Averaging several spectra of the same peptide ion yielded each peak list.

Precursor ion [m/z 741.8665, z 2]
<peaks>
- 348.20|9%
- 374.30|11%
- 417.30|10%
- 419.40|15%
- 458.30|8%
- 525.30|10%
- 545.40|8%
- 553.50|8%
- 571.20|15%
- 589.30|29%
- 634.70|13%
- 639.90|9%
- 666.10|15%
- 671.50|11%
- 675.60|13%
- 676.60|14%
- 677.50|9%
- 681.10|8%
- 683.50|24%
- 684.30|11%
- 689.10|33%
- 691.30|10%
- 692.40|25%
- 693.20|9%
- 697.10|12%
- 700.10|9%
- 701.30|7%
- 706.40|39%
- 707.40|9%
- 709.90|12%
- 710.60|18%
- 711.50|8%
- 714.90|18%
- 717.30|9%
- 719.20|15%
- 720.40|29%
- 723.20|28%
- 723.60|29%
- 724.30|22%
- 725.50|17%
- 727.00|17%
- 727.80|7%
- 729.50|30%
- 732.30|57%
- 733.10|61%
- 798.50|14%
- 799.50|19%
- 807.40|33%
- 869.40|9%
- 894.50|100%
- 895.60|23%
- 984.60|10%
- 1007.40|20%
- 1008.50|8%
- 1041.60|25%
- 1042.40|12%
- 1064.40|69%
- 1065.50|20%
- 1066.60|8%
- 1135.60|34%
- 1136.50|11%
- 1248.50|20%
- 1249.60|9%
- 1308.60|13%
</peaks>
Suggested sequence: SM[+15.9949]LAGLSDFQELR [very high, 99%]
Molecular formula: C63H103N17O22S; Monoisotopic mass: 1481.7184 Da; Intensity explained: 40%; Bond coverage: 9 of 12; Source protein: Protein transport protein sec1 (sec1, O94590); Residues: 330-342
Explained peaks: 348.20 -> b3; 417.30 -> y3; 458.30 -> b5-H2O; 545.40 -> y4; 571.20 -> b6-H2O; 589.30 -> b6; 692.40 -> y5; 733.10 -> precursor-H2O^2; 807.40 -> y6; 894.50 -> y7; 895.60 -> y7+i; 1007.40 -> y8; 1008.50 -> y8+i; 1064.40 -> y9; 1065.50 -> y9+i; 1135.60 -> y10; 1136.50 -> y10+i; 1308.60 -> b12

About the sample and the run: This sample is of Schizosaccharomyces pombe origin. How were the ions fragmented? By CID. Fragment m/z values are accurate only to about 0.5.